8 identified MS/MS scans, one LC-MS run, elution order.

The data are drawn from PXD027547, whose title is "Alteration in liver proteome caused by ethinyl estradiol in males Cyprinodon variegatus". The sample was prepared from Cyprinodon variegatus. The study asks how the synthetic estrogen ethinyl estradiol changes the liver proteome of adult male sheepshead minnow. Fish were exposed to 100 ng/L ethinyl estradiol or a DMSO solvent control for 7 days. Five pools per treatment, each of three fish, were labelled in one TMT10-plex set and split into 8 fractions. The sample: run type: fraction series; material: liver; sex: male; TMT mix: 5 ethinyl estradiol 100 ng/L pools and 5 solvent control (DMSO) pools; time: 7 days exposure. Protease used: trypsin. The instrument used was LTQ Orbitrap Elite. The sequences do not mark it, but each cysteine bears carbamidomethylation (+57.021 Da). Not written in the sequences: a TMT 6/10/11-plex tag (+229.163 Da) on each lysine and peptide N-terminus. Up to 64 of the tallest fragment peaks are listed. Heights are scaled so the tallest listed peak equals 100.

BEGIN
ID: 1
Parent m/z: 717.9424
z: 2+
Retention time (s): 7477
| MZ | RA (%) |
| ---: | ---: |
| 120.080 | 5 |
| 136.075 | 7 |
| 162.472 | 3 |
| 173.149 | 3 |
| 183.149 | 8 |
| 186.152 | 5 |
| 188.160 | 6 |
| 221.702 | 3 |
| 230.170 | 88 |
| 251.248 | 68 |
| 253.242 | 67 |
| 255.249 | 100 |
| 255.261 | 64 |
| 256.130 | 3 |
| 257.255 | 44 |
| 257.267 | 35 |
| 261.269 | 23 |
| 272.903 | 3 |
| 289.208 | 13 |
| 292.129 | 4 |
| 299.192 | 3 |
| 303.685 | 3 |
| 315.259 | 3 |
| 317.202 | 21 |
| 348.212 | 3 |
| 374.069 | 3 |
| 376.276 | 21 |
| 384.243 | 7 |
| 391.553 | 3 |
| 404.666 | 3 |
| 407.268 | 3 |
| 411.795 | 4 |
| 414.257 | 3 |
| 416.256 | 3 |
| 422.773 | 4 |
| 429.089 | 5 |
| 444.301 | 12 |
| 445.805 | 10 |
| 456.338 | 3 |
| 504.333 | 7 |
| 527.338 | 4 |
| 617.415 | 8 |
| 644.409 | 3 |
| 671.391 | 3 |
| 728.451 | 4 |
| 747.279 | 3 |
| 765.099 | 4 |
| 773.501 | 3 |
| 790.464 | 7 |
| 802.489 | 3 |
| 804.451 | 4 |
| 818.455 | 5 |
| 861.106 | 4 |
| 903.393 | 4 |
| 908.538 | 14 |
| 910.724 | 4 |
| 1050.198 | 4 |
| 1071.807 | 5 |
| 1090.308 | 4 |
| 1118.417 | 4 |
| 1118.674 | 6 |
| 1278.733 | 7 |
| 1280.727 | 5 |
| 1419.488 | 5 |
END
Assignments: 376.276 -> y1 | 504.333 -> y2 | 617.415 -> y3 | 908.538 -> y6 | 1118.674 -> y8 | 317.202 -> b1 | 414.257 -> b2 | 527.338 -> b3 | 671.391 -> b5 | 818.455 -> b6 | 289.208 -> a1 | 790.464 -> a6 | 120.080 -> imm. F | 230.170 -> whole tag
Interpretation: SPISGFLQK - probable

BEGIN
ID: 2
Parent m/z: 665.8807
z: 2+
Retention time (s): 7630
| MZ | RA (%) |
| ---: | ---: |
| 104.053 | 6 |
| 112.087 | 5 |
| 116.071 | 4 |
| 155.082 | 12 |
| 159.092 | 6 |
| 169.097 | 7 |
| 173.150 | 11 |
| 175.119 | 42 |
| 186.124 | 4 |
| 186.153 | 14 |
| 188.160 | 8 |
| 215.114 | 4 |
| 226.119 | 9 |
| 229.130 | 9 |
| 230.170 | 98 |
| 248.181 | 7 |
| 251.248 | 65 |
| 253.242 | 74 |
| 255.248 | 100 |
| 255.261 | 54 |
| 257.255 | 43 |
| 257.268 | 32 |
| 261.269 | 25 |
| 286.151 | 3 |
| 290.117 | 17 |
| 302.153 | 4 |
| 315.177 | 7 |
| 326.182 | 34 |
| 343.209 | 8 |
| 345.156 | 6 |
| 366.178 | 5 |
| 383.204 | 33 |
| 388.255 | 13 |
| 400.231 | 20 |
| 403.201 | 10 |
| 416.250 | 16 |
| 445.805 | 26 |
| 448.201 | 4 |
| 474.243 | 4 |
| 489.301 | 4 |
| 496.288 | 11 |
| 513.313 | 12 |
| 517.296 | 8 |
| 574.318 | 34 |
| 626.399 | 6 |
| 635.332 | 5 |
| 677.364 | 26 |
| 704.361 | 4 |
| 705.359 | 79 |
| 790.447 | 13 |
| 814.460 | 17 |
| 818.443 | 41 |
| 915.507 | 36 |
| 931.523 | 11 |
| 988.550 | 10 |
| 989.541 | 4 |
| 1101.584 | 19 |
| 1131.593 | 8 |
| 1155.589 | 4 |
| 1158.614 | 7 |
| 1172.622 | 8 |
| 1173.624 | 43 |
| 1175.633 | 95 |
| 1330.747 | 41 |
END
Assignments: 175.119 -> y1 | 343.209 -> y3 | 400.231 -> y4 | 513.313 -> y5 | 626.399 -> y6 | 814.460 -> y8 | 915.507 -> y9 | 416.250 -> b1 | 517.296 -> b2 | 574.318 -> b3 | 705.359 -> b4 | 818.443 -> b5 | 931.523 -> b6 | 988.550 -> b7 | 229.130 -> y2-NH3 | 326.182 -> y3-NH3 | 383.204 -> y4-NH3 | 496.288 -> y5-NH3 | 388.255 -> a1 | 489.301 -> a2 | 677.364 -> a4 | 790.447 -> a5 | 1330.747 -> prec | 226.119 -> int. GPA | 290.117 -> int. TGM | 302.153 -> int. GMI | 403.201 -> int. TGMI | 104.053 -> imm. M | 112.087 -> imm. R-NH3 | 159.092 -> imm. W | 230.170 -> whole tag
Interpretation: WTGMIIGPAR - confident

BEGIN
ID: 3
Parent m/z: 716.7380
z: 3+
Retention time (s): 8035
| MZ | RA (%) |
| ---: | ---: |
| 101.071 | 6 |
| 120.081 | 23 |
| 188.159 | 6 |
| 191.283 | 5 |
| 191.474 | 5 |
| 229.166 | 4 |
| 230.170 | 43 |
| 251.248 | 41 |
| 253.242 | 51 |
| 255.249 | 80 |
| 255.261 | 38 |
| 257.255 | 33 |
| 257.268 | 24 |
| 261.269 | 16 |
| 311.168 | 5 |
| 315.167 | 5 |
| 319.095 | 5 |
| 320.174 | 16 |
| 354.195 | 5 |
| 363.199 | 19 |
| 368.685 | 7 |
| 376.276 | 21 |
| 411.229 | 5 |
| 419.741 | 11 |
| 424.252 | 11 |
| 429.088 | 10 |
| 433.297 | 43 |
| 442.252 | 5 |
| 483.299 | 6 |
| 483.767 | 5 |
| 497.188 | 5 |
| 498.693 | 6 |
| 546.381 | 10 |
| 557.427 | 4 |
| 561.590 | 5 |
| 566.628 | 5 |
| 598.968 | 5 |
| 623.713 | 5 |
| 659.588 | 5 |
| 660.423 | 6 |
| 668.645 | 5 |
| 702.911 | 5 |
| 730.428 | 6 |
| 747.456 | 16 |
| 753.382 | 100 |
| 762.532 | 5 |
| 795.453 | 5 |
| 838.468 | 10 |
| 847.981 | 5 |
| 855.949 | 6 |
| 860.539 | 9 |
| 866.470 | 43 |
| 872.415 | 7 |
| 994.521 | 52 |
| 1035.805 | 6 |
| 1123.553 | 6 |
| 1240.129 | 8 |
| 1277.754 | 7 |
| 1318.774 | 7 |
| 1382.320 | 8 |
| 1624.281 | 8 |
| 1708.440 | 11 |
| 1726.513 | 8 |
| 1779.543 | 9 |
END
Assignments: 376.276 -> y1 | 433.297 -> y2 | 546.381 -> y3 | 660.423 -> y4 | 747.456 -> y5 | 860.539 -> y6 | 424.252 -> b2 | 320.174 -> b4²⁺ | 753.382 -> b5 | 866.470 -> b6 | 994.521 -> b7 | 730.428 -> y5-NH3 | 311.168 -> b4-H2O²⁺ | 368.685 -> b5-NH3²⁺ | 838.468 -> a6 | 315.167 -> int. LSN | 101.071 -> imm. Q | 120.081 -> imm. F | 230.170 -> whole tag
Interpretation: GHTNNLQFFLSNIGK - confident

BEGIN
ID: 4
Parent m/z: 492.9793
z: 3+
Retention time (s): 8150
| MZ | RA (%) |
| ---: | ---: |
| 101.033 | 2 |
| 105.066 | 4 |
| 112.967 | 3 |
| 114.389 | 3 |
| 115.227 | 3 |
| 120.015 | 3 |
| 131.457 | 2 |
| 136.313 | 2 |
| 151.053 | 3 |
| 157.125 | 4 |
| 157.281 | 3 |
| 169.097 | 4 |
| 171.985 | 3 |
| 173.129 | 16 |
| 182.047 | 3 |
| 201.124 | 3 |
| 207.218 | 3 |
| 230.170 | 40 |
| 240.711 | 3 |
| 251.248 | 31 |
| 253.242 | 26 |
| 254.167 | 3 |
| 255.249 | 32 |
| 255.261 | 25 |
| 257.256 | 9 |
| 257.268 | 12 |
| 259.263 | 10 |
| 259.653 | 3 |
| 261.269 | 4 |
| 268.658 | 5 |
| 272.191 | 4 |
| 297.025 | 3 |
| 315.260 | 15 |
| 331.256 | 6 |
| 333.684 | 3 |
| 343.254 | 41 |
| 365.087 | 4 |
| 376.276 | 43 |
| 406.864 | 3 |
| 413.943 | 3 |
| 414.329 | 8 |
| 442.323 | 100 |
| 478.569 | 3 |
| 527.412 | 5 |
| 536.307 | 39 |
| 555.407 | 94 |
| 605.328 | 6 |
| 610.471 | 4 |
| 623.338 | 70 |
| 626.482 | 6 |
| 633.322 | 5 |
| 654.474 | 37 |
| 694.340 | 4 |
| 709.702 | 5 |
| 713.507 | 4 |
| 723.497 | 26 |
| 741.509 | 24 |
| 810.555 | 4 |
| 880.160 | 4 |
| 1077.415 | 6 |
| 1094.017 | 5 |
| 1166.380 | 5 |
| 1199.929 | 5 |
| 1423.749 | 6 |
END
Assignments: 376.276 -> y1 | 536.307 -> y2 | 268.658 -> y2²⁺ | 623.338 -> y3 | 343.254 -> b1 | 442.323 -> b2 | 555.407 -> b3 | 654.474 -> b4 | 741.509 -> b5 | 605.328 -> y3-H2O | 723.497 -> b5-H2O | 315.260 -> a1 | 414.329 -> a2 | 527.412 -> a3 | 626.482 -> a4 | 173.129 -> int. SL-CO | 201.124 -> int. SL | 230.170 -> whole tag
Interpretation: LVLVSLSCK - confident

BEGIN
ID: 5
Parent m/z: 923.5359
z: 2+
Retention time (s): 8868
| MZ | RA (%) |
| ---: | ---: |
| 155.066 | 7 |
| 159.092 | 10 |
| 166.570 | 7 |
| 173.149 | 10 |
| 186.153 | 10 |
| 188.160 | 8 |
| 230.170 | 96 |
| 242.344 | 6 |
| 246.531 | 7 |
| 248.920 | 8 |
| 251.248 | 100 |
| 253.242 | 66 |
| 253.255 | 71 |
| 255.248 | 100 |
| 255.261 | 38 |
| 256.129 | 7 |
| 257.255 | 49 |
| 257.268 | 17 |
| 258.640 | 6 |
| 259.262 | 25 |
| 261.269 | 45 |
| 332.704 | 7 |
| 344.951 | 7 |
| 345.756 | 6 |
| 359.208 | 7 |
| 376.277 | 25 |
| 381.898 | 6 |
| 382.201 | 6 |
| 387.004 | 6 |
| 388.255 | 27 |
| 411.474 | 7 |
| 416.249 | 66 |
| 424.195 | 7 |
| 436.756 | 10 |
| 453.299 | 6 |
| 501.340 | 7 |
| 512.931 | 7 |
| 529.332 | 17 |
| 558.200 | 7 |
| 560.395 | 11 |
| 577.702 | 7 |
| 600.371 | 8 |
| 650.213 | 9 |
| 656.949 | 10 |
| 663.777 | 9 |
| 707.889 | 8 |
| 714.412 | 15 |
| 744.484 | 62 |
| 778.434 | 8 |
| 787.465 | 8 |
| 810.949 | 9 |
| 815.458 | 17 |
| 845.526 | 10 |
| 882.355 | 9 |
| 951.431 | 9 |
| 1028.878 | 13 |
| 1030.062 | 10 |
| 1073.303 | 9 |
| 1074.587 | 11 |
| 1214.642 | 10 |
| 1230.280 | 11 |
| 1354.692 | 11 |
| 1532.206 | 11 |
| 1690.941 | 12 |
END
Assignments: 376.277 -> y1 | 560.395 -> y3 | 744.484 -> y5 | 845.526 -> y6 | 416.249 -> b1 | 529.332 -> b2 | 600.371 -> b3 | 714.412 -> b5 | 815.458 -> b6 | 388.255 -> a1 | 501.340 -> a2 | 787.465 -> a6 | 256.129 -> int. PSA | 159.092 -> imm. W | 230.170 -> whole tag
Interpretation: WIAGGTWTPSALK - confident

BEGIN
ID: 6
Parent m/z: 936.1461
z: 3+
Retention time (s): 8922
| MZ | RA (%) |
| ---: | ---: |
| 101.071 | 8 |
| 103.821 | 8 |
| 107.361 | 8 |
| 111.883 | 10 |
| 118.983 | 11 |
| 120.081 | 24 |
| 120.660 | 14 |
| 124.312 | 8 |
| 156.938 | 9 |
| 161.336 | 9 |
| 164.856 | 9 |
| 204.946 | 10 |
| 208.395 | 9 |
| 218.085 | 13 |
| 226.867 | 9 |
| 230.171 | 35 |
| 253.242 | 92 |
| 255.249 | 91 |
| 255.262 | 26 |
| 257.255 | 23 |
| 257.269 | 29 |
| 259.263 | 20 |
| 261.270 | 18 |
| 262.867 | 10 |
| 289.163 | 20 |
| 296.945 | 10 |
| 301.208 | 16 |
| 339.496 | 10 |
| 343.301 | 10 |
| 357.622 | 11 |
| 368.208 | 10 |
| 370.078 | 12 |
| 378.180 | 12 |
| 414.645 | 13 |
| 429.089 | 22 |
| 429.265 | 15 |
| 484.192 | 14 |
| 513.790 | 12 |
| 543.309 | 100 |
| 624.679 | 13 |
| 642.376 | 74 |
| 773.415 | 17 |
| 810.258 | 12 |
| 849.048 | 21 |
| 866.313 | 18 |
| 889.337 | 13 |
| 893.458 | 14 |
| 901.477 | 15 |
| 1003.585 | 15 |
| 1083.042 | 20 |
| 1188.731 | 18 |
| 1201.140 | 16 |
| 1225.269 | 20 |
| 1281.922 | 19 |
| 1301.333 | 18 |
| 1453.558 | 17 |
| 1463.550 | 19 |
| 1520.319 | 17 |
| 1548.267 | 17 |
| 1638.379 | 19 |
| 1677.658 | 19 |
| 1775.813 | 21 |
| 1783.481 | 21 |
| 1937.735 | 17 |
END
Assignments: 289.163 -> y2 | 1003.585 -> y6 | 1083.042 -> y16²⁺ | 301.208 -> b1 | 429.265 -> b3 | 543.309 -> b4 | 642.376 -> b5 | 773.415 -> b6 | 901.477 -> b7 | 101.071 -> imm. Q | 120.081 -> imm. F | 230.171 -> whole tag
Interpretation: AGANVMQAFTFYASDDKLENR - probable

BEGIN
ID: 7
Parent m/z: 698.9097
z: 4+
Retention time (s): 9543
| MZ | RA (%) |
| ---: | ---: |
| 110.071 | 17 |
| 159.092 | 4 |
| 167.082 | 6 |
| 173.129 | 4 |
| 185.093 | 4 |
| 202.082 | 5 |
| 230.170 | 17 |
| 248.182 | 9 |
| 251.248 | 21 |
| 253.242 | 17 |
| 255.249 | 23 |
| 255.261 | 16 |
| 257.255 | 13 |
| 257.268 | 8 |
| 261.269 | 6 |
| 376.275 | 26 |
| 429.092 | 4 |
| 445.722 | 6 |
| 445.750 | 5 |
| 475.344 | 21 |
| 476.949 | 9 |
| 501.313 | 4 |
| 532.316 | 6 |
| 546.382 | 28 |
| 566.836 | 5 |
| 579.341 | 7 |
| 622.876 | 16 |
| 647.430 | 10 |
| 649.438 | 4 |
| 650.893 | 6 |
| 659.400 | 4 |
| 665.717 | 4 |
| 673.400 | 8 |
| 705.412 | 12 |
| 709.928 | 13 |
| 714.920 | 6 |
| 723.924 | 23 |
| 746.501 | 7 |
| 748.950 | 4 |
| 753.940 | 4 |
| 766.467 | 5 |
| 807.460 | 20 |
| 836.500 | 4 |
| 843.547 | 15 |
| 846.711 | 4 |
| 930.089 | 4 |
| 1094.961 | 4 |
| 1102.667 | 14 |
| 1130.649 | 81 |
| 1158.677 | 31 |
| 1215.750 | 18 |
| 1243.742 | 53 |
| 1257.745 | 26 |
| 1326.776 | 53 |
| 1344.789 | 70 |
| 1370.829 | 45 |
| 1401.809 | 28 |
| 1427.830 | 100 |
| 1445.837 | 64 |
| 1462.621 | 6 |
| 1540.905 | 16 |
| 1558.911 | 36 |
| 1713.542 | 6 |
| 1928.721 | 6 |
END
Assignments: 376.275 -> y1 | 475.344 -> y2 | 546.382 -> y3 | 647.430 -> y4 | 807.460 -> y5 | 843.547 -> b4 | 501.313 -> b6²⁺ | 1130.649 -> b7 | 1243.742 -> b8 | 1344.789 -> b9 | 1445.837 -> b10 | 1558.911 -> b11 | 836.500 -> b12²⁺ | 1326.776 -> b9-H2O | 1427.830 -> b10-H2O | 1540.905 -> b11-H2O | 1102.667 -> a7 | 1215.750 -> a8 | 202.082 -> int. NS | 230.170 -> whole tag
Interpretation: KAQGTGELTTLLNSICTAVK - confident

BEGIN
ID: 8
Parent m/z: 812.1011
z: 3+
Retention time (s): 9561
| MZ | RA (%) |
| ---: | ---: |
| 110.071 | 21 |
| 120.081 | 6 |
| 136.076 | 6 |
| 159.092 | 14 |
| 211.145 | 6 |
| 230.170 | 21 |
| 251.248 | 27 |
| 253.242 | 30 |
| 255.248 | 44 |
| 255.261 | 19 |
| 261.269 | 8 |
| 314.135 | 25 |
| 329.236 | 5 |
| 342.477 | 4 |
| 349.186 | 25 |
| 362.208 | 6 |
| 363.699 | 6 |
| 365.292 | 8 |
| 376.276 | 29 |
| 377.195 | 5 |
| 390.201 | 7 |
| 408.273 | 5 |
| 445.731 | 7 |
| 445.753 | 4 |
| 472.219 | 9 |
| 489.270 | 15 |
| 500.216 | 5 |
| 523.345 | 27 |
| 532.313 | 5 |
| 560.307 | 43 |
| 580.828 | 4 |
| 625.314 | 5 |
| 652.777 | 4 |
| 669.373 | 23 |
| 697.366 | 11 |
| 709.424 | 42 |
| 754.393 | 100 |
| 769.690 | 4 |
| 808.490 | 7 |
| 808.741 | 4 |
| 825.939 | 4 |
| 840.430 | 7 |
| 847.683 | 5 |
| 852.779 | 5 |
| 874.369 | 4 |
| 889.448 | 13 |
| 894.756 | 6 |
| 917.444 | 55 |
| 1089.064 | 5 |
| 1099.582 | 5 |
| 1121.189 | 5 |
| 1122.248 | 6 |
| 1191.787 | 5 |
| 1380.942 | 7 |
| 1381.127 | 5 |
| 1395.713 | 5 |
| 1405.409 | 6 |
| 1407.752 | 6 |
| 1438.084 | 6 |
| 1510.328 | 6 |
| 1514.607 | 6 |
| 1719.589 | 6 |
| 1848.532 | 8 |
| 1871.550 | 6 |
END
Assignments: 376.276 -> y1 | 523.345 -> y2 | 709.424 -> y3 | 808.490 -> y4 | 390.201 -> b1 | 489.270 -> b2 | 560.307 -> b3 | 697.366 -> b4 | 349.186 -> b4²⁺ | 754.393 -> b5 | 917.444 -> b6 | 362.208 -> a1 | 532.313 -> a3 | 669.373 -> a4 | 211.145 -> int. PL | 314.135 -> int. PTD | 500.216 -> int. PTDW | 110.071 -> imm. H | 120.081 -> imm. F | 136.076 -> imm. Y | 159.092 -> imm. W | 230.170 -> whole tag
Interpretation: CVAHGYPLPTDWVWFK - confident